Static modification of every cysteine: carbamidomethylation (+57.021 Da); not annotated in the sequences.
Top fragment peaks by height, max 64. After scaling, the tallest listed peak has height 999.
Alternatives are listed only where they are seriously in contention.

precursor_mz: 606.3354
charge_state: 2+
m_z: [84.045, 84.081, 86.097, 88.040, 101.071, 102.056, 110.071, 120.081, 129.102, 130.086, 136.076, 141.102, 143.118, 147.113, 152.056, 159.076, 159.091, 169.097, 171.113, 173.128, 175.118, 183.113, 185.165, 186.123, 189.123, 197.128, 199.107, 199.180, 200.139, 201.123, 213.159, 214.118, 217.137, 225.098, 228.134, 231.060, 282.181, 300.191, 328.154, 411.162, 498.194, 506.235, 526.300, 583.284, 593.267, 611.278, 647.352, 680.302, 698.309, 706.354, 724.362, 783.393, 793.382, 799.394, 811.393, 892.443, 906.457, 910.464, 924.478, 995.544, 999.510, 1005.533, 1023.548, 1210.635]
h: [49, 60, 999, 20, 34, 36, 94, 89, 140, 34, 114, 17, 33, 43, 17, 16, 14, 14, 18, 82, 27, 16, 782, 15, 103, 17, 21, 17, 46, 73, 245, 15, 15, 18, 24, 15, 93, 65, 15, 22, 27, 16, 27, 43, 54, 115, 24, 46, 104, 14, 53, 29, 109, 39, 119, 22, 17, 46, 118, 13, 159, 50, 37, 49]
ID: VISLSGEHSIIG - 0.99
Mods: none
Elemental formula: C53H90N14O18
Calculated monoisotopic mass: 1210.6558 Da
Precursor mass error: +0.4 ppm
Intensity explained: 62%
Bond coverage: 6 of 11
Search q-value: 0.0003
Observed mass: 1210.656 Da
Residues the ladder does not order: V1-I2, S5-E7, H8-S9, I11-G12
Annotated peaks:
| m/z | ion |
|---|---|
| 189.123 | y2 |
| 526.300 | y5 |
| 799.394 | y8 |
| 999.510 | y10 |
| 213.159 | b2 |
| 300.191 | b3 |
| 910.464 | b9 |
| 1023.548 | b10 |
| 171.113 | y2-H2O |
| 282.181 | b3-H2O |
| 1005.533 | b10-H2O |
| 185.165 | a2 |
| 173.128 | IS-CO internal |
| 183.113 | IS-H2O internal |
| 201.123 | IS internal |
| 225.098 | HS internal |
| 411.162 | SGEH internal |
| 84.045 | immonium E-H2O |
| 86.097 | immonium L/I |
| 102.056 | immonium E |
| 110.071 | immonium H |

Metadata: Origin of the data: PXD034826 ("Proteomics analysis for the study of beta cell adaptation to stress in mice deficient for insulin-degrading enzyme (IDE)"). The sample was sourced from Mus musculus. Recorded for this sample: strain: NOD; material: pancreatic islets. Digested with trypsin. The mass spectrometer used for acquisition was timsTOF. The peak lists were processed by MaxQuant, which moves fragments of known charge to their 1+ m/z.